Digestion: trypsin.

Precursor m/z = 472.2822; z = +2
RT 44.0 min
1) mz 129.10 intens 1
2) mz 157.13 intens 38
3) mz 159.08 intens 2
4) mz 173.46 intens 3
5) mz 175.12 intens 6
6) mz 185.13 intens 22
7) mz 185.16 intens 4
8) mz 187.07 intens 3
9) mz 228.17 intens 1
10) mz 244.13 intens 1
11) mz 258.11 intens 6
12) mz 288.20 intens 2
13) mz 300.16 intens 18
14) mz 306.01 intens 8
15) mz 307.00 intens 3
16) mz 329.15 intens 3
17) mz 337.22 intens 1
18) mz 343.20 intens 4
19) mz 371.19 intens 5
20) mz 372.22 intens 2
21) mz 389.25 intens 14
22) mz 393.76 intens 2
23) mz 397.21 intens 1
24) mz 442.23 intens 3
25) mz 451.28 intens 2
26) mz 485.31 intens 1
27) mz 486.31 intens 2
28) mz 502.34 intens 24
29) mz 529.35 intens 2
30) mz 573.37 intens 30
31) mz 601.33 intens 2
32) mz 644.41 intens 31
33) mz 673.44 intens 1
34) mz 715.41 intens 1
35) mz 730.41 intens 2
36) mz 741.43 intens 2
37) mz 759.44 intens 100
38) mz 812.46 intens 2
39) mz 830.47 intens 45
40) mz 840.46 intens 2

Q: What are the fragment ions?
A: [(759.44, "y7+"), (830.47, "y8+"), (157.13, "a2+"), (644.41, "y6+"), (573.37, "y5+"), (502.34, "y4+"), (185.13, "b2+"), (300.16, "b3+"), (389.25, "y3+"), (258.11, "ADA internal"), (175.12, "y1+"), (371.19, "b4+"), (343.20, "a4+"), (187.07, "AD internal"), (442.23, "b5+"), (329.15, "ADAA internal"), (159.08, "AD-CO internal"), (288.20, "y2+"), (812.46, "y8-H2O+"), (741.43, "y7-H2O+"), (372.22, "y3-NH3+"), (485.31, "y4-NH3+")]

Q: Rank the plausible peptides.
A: LADAAITIR
Reliability: almost certain, 99%